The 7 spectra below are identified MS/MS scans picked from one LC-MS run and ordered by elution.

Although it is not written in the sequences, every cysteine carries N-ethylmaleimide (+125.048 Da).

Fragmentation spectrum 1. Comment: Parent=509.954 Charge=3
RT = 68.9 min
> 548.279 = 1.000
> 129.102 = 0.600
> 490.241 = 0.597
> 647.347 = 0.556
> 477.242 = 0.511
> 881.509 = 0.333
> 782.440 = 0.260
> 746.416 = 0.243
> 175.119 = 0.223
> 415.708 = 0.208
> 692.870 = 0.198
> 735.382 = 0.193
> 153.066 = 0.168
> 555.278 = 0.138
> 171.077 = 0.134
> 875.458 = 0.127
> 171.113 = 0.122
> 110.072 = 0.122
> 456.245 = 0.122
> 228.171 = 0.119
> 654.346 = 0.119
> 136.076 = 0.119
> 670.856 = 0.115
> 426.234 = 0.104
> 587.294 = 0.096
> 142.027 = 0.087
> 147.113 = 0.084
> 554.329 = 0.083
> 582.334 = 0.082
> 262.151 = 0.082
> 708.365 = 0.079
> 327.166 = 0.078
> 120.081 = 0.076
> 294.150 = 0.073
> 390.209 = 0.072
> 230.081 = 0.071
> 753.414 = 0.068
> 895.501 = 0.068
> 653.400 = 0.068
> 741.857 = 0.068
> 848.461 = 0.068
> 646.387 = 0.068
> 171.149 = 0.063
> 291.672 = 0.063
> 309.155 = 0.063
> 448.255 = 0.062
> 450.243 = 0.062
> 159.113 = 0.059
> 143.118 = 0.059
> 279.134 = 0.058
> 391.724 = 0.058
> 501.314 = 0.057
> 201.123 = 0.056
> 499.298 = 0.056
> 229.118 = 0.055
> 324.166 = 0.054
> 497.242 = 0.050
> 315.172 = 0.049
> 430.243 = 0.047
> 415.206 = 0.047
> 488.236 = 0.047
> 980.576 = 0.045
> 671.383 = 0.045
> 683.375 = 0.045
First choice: VKPTQVEVVASQSR
Confidence: 99%
Neutral mass: 1526.840 Da
Explained peaks:
* 143.12 = VA-CO internal
* 171.11 = VA internal
* 175.12 = y1+
* 201.12 = VE-CO internal
* 228.17 = b2+
* 229.12 = VE internal
* 262.15 = y2+
* 309.16 = PTQ-H2O internal
* 315.17 = y6-H2O++
* 327.17 = PTQ internal
* 390.21 = y3+
* 391.72 = b7++
* 426.23 = PTQV internal
* 456.25 = QVEV internal
* 477.24 = y4+
* 548.28 = y5+
* 554.33 = b5+
* 555.28 = PTQVE internal
* 647.35 = y6+
* 653.40 = b6+
* 654.35 = PTQVEV internal
* 746.42 = y7+
* 782.44 = b7+
* 875.46 = y8+
* 881.51 = b8+
* 980.58 = b9+

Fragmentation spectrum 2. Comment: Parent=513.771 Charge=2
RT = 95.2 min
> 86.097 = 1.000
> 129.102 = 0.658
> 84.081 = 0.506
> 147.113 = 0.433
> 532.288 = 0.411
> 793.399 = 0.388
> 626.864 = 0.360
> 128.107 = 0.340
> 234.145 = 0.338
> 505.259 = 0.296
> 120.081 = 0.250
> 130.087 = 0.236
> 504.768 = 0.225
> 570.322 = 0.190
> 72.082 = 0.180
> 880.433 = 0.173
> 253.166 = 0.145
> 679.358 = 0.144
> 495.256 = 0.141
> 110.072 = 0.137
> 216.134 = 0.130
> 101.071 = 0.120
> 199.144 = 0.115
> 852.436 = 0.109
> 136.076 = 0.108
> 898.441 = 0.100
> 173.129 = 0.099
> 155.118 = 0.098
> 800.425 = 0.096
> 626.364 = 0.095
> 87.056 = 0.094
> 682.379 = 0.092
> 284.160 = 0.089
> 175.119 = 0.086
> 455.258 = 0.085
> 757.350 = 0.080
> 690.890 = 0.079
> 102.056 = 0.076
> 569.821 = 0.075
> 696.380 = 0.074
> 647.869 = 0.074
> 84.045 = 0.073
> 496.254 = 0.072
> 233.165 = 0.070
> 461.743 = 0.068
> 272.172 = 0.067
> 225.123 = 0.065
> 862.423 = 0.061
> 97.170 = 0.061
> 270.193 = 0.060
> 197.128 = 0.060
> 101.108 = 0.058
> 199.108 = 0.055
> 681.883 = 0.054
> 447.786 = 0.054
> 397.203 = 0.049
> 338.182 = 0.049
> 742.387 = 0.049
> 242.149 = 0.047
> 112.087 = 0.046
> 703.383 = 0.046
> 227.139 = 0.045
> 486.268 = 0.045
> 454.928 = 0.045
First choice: LRFDFNSK
Confidence: 99%
Neutral mass: 1025.527 Da
Explained peaks:
* 84.08 = imm. K-NH3
* 86.10 = imm. L/I
* 87.06 = imm. N
* 101.11 = imm. K
* 112.09 = imm. R-NH3
* 120.08 = imm. F
* 129.10 = y1-H2O+
* 130.09 = y1-NH3+
* 147.11 = y1+
* 216.13 = y2-H2O+
* 234.15 = y2+
* 253.17 = b2-NH3+
* 270.19 = b2+
* 397.20 = b6++
* 495.26 = y4+
* 504.77 = precursor-H2O++
* 505.26 = precursor-NH3++
* 532.29 = b4+
* 679.36 = b5+
* 757.35 = y6+
* 793.40 = b6+
* 852.44 = a7+
* 862.42 = b7-H2O+
* 880.43 = b7+

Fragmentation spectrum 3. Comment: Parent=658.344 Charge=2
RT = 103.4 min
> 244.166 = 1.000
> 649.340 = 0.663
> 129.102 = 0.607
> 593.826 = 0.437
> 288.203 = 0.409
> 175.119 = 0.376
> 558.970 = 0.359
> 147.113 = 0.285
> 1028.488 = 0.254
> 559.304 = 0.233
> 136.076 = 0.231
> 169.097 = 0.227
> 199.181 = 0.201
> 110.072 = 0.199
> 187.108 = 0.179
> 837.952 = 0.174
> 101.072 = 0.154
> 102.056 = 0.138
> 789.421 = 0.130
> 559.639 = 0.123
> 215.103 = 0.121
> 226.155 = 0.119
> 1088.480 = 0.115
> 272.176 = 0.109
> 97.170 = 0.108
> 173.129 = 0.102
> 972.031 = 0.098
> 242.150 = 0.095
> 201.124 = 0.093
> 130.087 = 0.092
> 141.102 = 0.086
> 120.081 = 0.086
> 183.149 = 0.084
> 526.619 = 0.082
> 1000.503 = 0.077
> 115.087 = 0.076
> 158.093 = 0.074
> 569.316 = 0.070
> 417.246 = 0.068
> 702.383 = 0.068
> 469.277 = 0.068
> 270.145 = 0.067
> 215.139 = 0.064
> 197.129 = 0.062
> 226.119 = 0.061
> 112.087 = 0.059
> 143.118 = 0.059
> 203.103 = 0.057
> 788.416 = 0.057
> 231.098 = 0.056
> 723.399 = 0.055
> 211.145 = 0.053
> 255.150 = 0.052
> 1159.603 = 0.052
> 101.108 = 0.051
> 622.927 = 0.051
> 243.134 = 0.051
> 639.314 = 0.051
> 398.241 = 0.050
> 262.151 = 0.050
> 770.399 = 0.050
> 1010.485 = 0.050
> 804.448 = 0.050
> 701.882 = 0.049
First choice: ERELELEELR
Confidence: 98%
Source protein: RE72291p (GM130, Q8IGK8)
Neutral mass: 1314.673 Da
Explained peaks:
* 102.06 = a1+
* 112.09 = imm. R-NH3
* 158.09 = y1-NH3+
* 175.12 = y1+
* 288.20 = y2+
* 417.25 = y3+
* 593.83 = y9++
* 639.31 = b5-H2O+
* 649.34 = precursor-H2O++
* 770.40 = b6+
* 788.42 = y6+
* 1000.50 = a8+
* 1010.49 = b8-H2O+
* 1028.49 = b8+

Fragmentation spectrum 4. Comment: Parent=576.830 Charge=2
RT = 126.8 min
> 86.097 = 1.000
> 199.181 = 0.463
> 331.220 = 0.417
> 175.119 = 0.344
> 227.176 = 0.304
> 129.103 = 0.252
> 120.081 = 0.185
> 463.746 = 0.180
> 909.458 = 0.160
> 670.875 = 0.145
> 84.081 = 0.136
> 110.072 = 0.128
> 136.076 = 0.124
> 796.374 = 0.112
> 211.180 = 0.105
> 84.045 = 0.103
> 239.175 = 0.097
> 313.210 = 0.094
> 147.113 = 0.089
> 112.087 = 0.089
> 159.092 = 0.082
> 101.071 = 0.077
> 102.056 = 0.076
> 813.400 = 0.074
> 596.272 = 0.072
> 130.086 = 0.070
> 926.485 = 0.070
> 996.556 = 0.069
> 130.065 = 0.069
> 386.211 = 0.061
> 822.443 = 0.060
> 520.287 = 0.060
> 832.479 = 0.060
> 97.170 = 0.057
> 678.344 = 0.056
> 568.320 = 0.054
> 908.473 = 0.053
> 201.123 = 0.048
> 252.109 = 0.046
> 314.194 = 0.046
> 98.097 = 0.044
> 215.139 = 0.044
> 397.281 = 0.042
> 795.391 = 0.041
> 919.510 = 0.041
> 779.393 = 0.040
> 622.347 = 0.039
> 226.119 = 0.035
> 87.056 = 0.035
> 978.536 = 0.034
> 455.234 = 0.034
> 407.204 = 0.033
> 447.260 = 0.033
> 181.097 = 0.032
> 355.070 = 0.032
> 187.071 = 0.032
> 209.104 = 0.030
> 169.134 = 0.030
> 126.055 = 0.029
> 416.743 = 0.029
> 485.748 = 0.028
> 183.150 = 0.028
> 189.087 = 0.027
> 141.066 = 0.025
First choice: LILGYFDRR
Confidence: 99%
Source protein: Endoplasmic reticulum protein 44, isoform A (ERp44, Q95TL8)
Neutral mass: 1151.645 Da
Explained peaks:
* 86.10 = imm. L/I
* 112.09 = imm. R-NH3
* 120.08 = imm. F
* 136.08 = imm. Y
* 175.12 = y1+
* 199.18 = a2+
* 227.18 = b2+
* 313.21 = y2-H2O+
* 314.19 = y2-NH3+
* 331.22 = y2+
* 397.28 = b4+
* 407.20 = y6++
* 447.26 = ILGY internal
* 455.23 = y7-NH3++
* 463.75 = y7++
* 520.29 = y8++
* 568.32 = precursor-NH3++
* 795.39 = y6-H2O+
* 796.37 = y6-NH3+
* 813.40 = y6+
* 822.44 = b7+
* 908.47 = y7-H2O+
* 909.46 = y7-NH3+
* 926.49 = y7+
* 978.54 = b8+

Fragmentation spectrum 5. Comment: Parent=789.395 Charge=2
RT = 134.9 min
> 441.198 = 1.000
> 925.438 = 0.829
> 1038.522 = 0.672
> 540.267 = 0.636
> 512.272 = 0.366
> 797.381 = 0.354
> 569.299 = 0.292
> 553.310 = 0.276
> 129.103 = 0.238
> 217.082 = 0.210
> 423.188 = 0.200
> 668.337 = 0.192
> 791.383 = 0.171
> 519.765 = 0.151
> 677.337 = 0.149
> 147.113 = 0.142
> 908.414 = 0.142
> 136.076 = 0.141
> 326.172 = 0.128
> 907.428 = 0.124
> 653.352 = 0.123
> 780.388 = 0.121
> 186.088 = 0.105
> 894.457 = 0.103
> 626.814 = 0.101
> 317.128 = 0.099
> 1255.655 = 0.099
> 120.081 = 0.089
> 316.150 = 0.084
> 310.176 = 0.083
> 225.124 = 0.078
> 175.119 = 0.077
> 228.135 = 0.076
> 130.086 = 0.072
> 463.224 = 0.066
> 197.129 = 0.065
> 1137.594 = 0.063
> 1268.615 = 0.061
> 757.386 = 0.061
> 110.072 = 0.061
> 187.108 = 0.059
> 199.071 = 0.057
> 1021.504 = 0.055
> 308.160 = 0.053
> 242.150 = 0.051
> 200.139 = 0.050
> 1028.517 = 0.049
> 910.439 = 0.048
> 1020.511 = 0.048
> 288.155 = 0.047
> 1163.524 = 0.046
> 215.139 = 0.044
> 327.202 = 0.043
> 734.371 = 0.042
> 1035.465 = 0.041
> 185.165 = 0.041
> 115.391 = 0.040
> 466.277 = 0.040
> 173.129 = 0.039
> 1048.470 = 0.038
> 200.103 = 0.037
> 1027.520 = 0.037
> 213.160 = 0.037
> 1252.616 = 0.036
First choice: (pyro)-QITDVIQEDSRYK
Confidence: 99%
Source protein: Rho GTPase-activating protein 190 (RhoGAPp190, Q9VX32)
Neutral mass: 1576.775 Da
Explained peaks:
* 129.10 = y1-H2O+
* 130.09 = y1-NH3+
* 136.08 = imm. Y
* 147.11 = y1+
* 185.17 = VI-CO internal
* 197.13 = a2+
* 199.07 = TD-H2O internal
* 213.16 = VI internal
* 215.14 = IT internal
* 217.08 = TD internal
* 225.12 = b2+
* 242.15 = IQ internal
* 308.16 = b3-H2O+
* 310.18 = y2+
* 316.15 = TDV internal
* 326.17 = b3+
* 423.19 = b4-H2O+
* 441.20 = b4+
* 463.22 = y7++
* 466.28 = y3+
* 512.27 = a5+
* 519.77 = y8++
* 540.27 = b5+
* 553.31 = y4+
* 569.30 = y9++
* 626.81 = y10++
* 653.35 = b6+
* 668.34 = y5+
* 677.34 = y11++
* 780.39 = precursor-H2O++
* 797.38 = y6+
* 907.43 = y7-H2O+
* 908.41 = y7-NH3+
* 925.44 = y7+
* 1020.51 = y8-H2O+
* 1021.50 = y8-NH3+
* 1038.52 = y8+
* 1137.59 = y9+
* 1252.62 = y10+
* 1268.62 = b11+

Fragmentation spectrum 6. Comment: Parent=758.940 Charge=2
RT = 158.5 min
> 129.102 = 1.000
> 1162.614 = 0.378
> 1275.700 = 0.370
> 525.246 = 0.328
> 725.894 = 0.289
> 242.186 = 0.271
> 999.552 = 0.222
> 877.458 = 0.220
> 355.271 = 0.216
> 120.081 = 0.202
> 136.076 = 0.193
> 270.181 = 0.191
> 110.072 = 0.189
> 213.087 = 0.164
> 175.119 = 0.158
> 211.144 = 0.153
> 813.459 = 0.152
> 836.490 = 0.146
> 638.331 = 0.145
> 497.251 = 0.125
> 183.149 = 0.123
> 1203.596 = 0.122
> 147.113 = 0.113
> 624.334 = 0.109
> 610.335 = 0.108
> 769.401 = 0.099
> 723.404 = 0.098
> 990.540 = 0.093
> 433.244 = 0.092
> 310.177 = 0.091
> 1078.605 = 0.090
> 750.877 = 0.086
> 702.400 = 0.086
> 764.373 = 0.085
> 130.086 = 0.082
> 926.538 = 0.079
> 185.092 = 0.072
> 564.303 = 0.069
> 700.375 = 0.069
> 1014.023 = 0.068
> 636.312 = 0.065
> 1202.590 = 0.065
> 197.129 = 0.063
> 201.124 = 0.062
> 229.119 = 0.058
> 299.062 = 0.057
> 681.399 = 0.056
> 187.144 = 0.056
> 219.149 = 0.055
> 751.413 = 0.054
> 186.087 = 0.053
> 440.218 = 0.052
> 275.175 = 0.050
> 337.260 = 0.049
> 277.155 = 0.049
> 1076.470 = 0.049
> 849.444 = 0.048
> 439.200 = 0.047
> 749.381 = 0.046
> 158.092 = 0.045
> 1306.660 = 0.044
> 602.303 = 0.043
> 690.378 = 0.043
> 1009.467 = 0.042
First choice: IKIYYIVSQVYK
Confidence: 99%
Source protein: MMS19 nucleotide excision repair protein (Mms19, Q95U54)
Neutral mass: 1515.865 Da
Explained peaks:
* 129.10 = y1-H2O+
* 130.09 = y1-NH3+
* 136.08 = imm. Y
* 147.11 = y1+
* 242.19 = b2+
* 310.18 = y2+
* 337.26 = b3-H2O+
* 355.27 = b3+
* 440.22 = IYY internal
* 624.33 = y5+
* 681.40 = b5+
* 702.40 = y11++
* 723.40 = y6+
* 836.49 = y7+
* 999.55 = y8+
* 1162.61 = y9+
* 1275.70 = y10+

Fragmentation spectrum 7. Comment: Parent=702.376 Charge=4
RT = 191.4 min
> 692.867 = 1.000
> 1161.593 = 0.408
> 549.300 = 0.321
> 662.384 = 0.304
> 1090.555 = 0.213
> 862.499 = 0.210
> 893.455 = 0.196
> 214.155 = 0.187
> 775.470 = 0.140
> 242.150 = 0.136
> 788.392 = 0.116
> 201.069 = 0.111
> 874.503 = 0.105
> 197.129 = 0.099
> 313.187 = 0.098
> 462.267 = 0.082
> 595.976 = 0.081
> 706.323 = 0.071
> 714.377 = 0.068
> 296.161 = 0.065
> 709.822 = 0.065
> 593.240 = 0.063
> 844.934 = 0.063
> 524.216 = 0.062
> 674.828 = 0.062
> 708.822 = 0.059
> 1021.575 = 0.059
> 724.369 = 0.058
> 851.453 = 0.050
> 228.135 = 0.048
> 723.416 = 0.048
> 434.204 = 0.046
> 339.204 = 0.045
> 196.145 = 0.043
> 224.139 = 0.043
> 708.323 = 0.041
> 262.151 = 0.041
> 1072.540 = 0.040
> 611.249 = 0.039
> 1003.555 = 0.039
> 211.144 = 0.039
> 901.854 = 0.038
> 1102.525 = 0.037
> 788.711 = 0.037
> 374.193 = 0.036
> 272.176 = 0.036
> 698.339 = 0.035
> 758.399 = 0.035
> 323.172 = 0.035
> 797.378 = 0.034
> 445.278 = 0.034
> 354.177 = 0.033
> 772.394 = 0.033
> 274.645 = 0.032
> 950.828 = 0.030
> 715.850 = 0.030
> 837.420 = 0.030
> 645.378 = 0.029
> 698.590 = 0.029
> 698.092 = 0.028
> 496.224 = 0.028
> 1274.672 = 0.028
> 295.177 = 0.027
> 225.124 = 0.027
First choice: FVVKDATLFPLQVSFERDPGDGAAVK
Confidence: 90%
Neutral mass: 2805.475 Da
Explained peaks:
* 445.28 = y5+
* 595.98 = y17+++
* 674.83 = y13++
* 714.38 = y8+
* 715.85 = y14-NH3++
* 724.37 = y14++
* 788.39 = y15++
* 844.93 = y16++
* 874.50 = b8+
* 893.46 = y17++
* 1003.56 = b9-H2O+
* 1021.58 = b9+

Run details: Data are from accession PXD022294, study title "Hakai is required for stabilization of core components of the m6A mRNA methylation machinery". Sample origin: Drosophila melanogaster. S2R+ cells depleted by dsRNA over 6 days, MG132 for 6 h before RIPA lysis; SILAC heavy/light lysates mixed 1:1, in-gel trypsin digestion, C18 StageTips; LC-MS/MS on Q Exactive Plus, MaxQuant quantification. Sample details: strain: S2R+; material: cells; genotype: control knockdown (lacZ dsRNA). Proteins were digested with trypsin. The instrument was Q Exactive Plus, and the fragmentation method was HCD.